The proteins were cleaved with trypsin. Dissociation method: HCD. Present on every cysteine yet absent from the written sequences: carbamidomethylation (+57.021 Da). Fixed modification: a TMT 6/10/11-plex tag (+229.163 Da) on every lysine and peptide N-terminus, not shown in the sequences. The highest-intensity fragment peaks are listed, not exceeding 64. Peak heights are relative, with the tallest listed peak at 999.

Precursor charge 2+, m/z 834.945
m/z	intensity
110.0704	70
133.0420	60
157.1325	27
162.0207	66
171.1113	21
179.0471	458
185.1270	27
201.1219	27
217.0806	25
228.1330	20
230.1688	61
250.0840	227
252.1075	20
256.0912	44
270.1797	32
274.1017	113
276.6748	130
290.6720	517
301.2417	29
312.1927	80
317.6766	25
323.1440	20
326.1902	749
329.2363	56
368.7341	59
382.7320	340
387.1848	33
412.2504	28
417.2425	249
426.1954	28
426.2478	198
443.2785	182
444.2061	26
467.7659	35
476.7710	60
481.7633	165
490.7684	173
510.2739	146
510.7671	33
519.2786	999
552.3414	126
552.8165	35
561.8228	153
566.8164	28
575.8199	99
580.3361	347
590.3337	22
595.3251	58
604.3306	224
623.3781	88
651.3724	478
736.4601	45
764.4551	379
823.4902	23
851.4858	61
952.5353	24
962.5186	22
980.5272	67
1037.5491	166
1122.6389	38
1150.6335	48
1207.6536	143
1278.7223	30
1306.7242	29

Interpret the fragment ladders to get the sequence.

Converting the precursor at m/z 834.945 (2+) to neutral mass gives 1667.875 Da.

Start at 1.007 (a proton) and follow the b series from the N-terminus:
b1 329.2363: +328.2290 = V with the terminal +229.16
b2 443.2785: +114.0422 = N
b3 580.3361: +137.0576 = H
b4 651.3724: +71.0363 = A
b5 764.4551: +113.0827 = L/I
b6 851.4858: +87.0307 = S
b7 980.5272: +129.0414 = E
b8 1037.5491: +57.0219 = G
b9 1150.6335: +113.0844 = L/I
b10 1207.6536: +57.0201 = G
b11 1306.7242: +99.0706 = V
Subtracting water and the last b ion from MH+: 344.15 = a gap, not read here

The steps fix VNHALSEGLGV{344.15}, where a mass stands for residues that they leave open. L stands for leucine or isoleucine, which have the same mass.

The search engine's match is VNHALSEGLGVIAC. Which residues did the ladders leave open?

The gap of 344.15 is IAC(cam), calculated 344.152.
Total: 1667.887 Da calculated, 1667.875 Da from the precursor.

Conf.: 99%
Identified fragments: 519.2786 (b8++) | 651.3724 (b4) | 179.0471 (y1) | 764.4551 (b5) | 580.3361 (b3) | 250.0840 (y2) | 604.3306 (b10++) | 426.2478 (b2-NH3) | 443.2785 (b2) | 490.7684 (b7++) | 1037.5491 (b8) | 481.7633 (b7-H2O++) | 510.2739 (b8-H2O++) | 1207.6536 (b10) | 552.3414 (a3) | 274.1017 (int(SEG)) | 575.8199 (b9++) | 623.3781 (a4) | 110.0704 (immonium H) | 980.5272 (b7) | 851.4858 (b6) | 230.1688 (tag ion) | 133.0420 (immonium C(cam)) | 595.3251 (b10-H2O++) | 329.2363 (b1) | 1150.6335 (b9) | 736.4601 (a5) | 256.0912 (int(SEG-H2O)) | 1122.6389 (a9) | 387.1848 (int(LSEG)) | 510.7671 (b8-NH3++) | 270.1797 (int(LGV)) | 1278.7223 (a11) | 1306.7242 (b11) | 301.2417 (a1) | 566.8164 (b9-H2O++) | 185.1270 (int(AL)) | 157.1325 (int(AL-CO)) | 201.1219 (int(LS)) | 217.0806 (int(SE)) | 952.5353 (a7) | 823.4902 (a6) | 962.5186 (b7-H2O) | 171.1113 (int(GL)) | 323.1440 (int(NHA)) | 228.1330 (int(GLG)) | 252.1075 (int(NH))